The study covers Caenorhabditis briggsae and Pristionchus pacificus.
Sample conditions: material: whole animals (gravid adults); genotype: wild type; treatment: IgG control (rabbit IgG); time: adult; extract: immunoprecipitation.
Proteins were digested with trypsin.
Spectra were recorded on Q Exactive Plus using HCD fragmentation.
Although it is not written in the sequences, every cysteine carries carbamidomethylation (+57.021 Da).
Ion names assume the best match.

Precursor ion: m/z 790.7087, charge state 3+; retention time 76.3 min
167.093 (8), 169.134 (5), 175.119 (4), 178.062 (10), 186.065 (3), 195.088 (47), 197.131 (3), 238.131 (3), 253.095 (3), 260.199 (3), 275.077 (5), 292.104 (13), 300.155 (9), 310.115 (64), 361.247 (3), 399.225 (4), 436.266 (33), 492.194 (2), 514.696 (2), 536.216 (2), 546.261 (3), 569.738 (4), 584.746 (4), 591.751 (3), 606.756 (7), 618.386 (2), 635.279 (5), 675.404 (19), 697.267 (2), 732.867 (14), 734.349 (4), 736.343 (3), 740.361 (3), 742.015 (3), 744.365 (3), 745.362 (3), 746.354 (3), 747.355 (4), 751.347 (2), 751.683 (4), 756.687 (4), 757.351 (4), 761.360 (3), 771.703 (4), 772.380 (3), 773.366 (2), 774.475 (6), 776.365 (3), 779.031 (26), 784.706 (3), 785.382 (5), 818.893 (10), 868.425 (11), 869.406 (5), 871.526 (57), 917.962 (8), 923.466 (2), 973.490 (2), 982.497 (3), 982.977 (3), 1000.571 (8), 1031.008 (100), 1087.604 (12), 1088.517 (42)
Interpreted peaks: 175.119 [y(1)] | 732.867 [y(12)²⁺] | 818.893 [y(14)²⁺] | 868.425 [y(15)²⁺] | 917.962 [y(16)²⁺] | 1031.008 [y(18)²⁺] | 1088.517 [y(19)²⁺] | 771.703 [y(20)³⁺] | 195.088 [b(2)] | 310.115 [b(3)] | 536.216 [b(5)] | 635.279 [b(6)] | 734.349 [b(7)] | 546.261 [y(9)-NH3²⁺] | 292.104 [b(3)-H2O] | 773.366 [b(8)-H2O] | 167.093 [a(2)] | 784.706 [prec-H2O³⁺] | 253.095 [internal HD]
Peptide candidates:
1) GHDPEVVGDAERPSWTESVFR, probability 90%
Modifications: none | Calculated monoisotopic mass: 2369.1036 Da | Precursor mass error: +0.3 ppm | Backbone bonds with an ion: 8 of 20 | Source protein: Eukaryotic translation initiation factor 3 subunit B (WBGene00112199, A0A2A6B5R1) | Location: 190-210 | Protein's organism: Pristionchus pacificus | Observed mass: 2369.104 Da | Order taken from the database: P4-E5, G8-D9, A10-F20